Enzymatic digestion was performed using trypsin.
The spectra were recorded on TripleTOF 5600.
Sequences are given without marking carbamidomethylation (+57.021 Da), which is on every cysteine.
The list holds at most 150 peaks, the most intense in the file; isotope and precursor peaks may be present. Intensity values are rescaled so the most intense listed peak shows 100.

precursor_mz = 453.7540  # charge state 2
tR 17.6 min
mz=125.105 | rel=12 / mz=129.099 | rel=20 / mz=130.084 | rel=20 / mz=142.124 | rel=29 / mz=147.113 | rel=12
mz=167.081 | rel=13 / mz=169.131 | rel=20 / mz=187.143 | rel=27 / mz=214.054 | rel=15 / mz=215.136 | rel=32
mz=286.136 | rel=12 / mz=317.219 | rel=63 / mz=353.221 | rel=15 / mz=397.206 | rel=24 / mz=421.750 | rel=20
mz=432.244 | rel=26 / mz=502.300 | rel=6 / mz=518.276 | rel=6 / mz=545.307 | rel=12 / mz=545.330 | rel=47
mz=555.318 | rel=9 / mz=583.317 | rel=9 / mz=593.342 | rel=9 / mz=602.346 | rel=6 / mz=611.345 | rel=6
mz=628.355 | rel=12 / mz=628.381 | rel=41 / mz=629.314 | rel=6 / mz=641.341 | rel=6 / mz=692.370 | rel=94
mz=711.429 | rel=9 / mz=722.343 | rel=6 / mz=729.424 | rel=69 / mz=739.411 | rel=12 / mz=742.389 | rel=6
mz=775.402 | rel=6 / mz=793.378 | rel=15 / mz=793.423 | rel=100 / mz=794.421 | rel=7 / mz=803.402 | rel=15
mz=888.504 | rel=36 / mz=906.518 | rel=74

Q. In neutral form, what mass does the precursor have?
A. 905.493 Da, which is the difference m/z − 1.00728 multiplied by 2.

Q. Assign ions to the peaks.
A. 147.113 = y1; 317.219 = y3; 432.244 = y4; 545.330 = y5; 692.370 = y6; 793.423 = y7; 397.206 = y7 2+; 215.136 = b2; 130.084 = y1-NH3; 775.402 = y7-H2O; 742.389 = b7-H2O; 187.143 = a2; 421.750 = precursor-CH4SO 2+; 794.421 = y7 isotope

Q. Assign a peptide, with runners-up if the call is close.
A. LTM[Oxidation]LDGLK
Probability correct: 99%

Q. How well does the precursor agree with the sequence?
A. Calculation gives m/z 453.7519, hence an error of +4.7 ppm.

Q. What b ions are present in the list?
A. b2.